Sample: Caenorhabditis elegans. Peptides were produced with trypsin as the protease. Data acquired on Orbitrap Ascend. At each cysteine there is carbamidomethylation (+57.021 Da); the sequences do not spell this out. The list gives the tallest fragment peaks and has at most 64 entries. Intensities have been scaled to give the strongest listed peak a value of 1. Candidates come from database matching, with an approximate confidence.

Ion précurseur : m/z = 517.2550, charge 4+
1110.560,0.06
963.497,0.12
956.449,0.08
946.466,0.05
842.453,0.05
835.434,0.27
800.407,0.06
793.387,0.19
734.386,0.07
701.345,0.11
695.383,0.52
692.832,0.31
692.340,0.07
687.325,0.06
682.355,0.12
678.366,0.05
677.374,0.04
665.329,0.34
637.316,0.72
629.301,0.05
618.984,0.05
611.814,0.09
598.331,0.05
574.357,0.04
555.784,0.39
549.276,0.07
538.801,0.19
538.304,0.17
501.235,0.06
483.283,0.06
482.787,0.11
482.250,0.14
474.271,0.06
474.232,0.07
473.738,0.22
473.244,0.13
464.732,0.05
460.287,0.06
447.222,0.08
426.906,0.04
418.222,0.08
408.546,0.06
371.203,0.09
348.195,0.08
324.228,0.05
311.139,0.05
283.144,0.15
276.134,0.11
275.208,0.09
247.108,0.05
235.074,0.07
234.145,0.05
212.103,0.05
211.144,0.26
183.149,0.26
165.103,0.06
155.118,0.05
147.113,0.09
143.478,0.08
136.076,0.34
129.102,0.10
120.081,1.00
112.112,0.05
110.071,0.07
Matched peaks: imm(F) (120.081), y1-H2O (129.102), imm(Y) (136.076), y1 (147.113), b1 (155.118), y2 (275.208), int. FQ (276.134), int. YF-CO (283.144), int. YF (311.139), y7++ (418.222), b3 (447.222), y8-H2O++ (473.244), y8-NH3++ (473.738), y8++ (482.250), b4-NH3 (501.235), y9++ (555.784), y5 (574.357), y10++ (637.316), b5 (665.329), y11-H2O++ (692.340), y11-NH3++ (692.832), y11++ (701.345), y6 (734.386), b6 (793.387), y7 (835.434), y8-NH3 (946.466), b7 (956.449), y8 (963.497), y9 (1110.560)
Peptide candidates: {"[Delta:H(2)C(2)]-KYEAFQYFQTCEAVKK": 0.85}
Modified residues: an acetaldehyde adduct on the N-terminus | Calculated mass: 2064.9979 Da | Mass error: -3.4 ppm | Matched intensity: 63% | Bond coverage: 11 of 15 | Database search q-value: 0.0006 | From protein: Mitotic chromosome and X-chromosome-associated protein mix-1 (mix-1, Q09591) | Protein positions: 234-249 | Organism: Caenorhabditis elegans | Precursor neutral mass: 2064.991 Da